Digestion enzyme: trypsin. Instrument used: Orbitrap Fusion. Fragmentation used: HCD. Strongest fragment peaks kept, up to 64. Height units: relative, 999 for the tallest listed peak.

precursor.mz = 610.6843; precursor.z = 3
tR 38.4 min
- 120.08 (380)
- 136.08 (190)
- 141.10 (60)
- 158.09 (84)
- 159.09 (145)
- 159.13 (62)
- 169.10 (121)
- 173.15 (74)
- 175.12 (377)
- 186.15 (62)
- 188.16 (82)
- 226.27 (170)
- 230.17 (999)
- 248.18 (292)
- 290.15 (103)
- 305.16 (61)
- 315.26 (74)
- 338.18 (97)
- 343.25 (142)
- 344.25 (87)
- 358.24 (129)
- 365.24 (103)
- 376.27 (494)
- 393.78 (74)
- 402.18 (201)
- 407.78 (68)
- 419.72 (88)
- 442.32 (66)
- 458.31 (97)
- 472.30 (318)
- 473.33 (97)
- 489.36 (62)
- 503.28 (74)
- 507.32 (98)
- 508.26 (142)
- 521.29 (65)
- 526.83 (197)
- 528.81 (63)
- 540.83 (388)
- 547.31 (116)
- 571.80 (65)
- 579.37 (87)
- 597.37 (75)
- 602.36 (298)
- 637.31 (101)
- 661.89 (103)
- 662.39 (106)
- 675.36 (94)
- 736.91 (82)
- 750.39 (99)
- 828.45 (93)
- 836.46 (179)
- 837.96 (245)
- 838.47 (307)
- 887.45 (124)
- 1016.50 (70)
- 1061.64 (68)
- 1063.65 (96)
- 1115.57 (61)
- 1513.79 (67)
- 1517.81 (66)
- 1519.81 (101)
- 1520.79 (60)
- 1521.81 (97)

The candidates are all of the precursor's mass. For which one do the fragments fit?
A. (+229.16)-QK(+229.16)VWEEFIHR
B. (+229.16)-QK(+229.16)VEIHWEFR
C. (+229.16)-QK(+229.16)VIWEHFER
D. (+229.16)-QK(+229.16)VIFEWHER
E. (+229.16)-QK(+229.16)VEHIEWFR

The peptide is (+229.16)-QK(+229.16)VEHIEWFR (E).

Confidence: 99%
Ions assigned:
175.12: y1
508.26: y3
637.31: y4
750.39: y5
887.45: y6
1016.50: y7
1115.57: y8
736.91: y9++
358.24: b2++
407.78: b3++
472.30: b4++
540.83: b5++
597.37: b6++
661.89: b7++
158.09: y1-NH3
305.16: y2-NH3
120.08: imm F
159.09: imm W
230.17: tag ion
662.39: b7++ isotope